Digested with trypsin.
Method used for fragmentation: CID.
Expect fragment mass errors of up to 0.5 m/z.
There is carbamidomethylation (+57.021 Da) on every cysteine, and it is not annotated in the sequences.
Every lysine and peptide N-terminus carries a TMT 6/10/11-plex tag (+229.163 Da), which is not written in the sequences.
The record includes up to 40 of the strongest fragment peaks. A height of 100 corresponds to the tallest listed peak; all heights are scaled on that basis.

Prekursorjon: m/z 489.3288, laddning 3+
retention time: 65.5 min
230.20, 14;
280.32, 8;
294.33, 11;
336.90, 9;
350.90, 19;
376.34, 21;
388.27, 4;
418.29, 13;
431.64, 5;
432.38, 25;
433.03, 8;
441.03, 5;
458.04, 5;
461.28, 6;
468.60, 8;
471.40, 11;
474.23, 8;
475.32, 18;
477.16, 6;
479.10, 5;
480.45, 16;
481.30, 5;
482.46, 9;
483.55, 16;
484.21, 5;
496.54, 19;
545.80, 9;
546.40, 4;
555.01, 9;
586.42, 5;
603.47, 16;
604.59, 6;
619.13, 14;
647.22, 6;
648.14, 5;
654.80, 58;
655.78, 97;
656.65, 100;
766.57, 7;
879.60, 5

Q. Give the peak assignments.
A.
mz,ion
294.33,b(1)^2
376.34,y(1)
432.38,b(3)^2
483.55,precursor-18^3
545.80,b(6)^2
546.40,y(3)
586.42,y(4)-17
603.47,y(4)
604.59,y(4)+i
879.60,y(6)

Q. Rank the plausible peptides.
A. KYLGIGK
Match confidence: good

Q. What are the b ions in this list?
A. b1, b3 and b6.

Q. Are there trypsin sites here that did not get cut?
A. Missed cleavage count: 1; located after K1.

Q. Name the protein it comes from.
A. Presequence protease, mitochondrial (Pitrm1, Q8K411), residues 1006 to 1012.